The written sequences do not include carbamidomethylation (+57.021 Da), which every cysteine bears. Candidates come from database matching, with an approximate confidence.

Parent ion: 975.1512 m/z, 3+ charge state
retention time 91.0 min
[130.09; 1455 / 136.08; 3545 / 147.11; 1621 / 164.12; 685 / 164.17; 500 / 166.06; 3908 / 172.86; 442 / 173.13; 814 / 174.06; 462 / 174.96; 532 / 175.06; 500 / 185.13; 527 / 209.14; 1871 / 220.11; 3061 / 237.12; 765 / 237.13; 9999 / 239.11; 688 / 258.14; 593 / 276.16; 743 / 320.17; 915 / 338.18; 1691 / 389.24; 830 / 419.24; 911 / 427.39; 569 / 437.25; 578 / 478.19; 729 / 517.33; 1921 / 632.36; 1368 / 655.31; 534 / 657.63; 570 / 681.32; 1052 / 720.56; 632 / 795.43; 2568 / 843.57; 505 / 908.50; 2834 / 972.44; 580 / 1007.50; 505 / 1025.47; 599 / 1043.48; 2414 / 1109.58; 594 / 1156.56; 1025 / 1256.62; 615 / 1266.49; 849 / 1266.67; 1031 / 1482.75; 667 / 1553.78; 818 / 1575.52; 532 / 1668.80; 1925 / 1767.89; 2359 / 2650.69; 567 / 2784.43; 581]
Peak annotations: 147.11 = y1; 276.16 = y2; 389.24 = y3; 517.33 = y4; 632.36 = y5; 795.43 = y6; 908.50 = y7; 1482.75 = y11; 1553.78 = y12; 1668.80 = y13; 1767.89 = y14; 237.13 = b2; 338.18 = b3; 437.25 = b4; 681.32 = b6; 972.44 = b8; 1043.48 = b9; 1156.56 = b10; 130.09 = y1-NH3; 258.14 = y2-H2O; 320.17 = b3-H2O; 419.24 = b4-H2O; 1025.47 = b9-H2O; 209.14 = a2; 185.13 = internal AI; 239.11 = internal HT; 478.19 = internal DYQA; 136.08 = imm. Y
Best candidate: VHTVEDYQAIVDAEW[+31.9898]NILYDKLEK
Conf.: fairly high
Mods: dioxidation on W15; Elemental formula: C132H199N31O44; Calculated mass: 2922.4287 Da; Precursor error: +1.0 ppm; Matched intensity: 70%; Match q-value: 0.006; Protein: T-complex protein 1 subunit eta (CCT7, Q99832); Residues: 257-280; Protein's organism: Homo sapiens; Order not shown by the fragments: V1-H2, E5-D6, Y7-Q8, E14-I17

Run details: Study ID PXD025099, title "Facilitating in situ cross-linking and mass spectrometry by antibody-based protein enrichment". The sample was taken from Homo sapiens. Sample conditions: treatment: DSS cross-linking; extract: anti-CCT antibody immunoprecipitation. The peptides result from digestion with trypsin. The mass spectrometer used was Q Exactive HF, with HCD as the fragmentation method.